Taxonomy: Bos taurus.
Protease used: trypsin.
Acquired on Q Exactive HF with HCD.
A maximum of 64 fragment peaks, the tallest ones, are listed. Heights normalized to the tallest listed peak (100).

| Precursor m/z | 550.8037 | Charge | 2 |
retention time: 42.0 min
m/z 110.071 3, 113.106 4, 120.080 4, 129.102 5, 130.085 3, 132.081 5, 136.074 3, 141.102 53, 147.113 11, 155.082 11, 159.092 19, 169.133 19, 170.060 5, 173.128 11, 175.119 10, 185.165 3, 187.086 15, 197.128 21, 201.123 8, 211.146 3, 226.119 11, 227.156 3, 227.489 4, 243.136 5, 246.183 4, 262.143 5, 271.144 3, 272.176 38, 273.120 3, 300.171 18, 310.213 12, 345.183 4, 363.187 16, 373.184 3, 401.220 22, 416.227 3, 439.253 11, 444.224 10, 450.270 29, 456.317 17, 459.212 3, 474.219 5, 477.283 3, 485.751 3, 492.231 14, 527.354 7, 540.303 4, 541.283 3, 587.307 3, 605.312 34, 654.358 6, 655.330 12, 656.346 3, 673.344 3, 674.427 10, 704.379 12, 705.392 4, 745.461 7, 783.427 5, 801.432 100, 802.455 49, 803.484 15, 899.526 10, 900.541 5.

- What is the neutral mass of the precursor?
  Subtract 1.00728 from the m/z and multiply the result by 2: 1099.593 Da.

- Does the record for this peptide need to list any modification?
  Modifications to report: none.

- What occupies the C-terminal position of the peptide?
  K, lysine.

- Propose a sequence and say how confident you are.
  - IWPVLETDK [0.99]

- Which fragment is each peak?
  129.102 = y1-H2O, 130.085 = y1-NH3, 147.113 = y1, 159.092 = immonium W, 169.133 = internal PV-CO, 197.128 = internal PV, 243.136 = internal LE, 262.143 = y2, 272.176 = a2, 300.171 = b2, 310.213 = internal PVL, 345.183 = y3-H2O, 363.187 = y3, 401.220 = y7 2+, 439.253 = internal PVLE, 459.212 = internal LETD, 474.219 = y4-H2O, 485.751 = y8-NH3 2+, 492.231 = y4, 540.303 = internal PVLET, 587.307 = y5-H2O, 605.312 = y5, 655.330 = internal PVLETD, 704.379 = y6, 783.427 = y7-H2O, 801.432 = y7
Further peaks fit a co-eluting peptide: ISPGAFAPLVK, 2+, precursor 550.33. Ions: 201.123 = b2, 246.183 = y2, 456.317 = y4, 527.354 = y5, 674.427 = y6, 745.461 = y7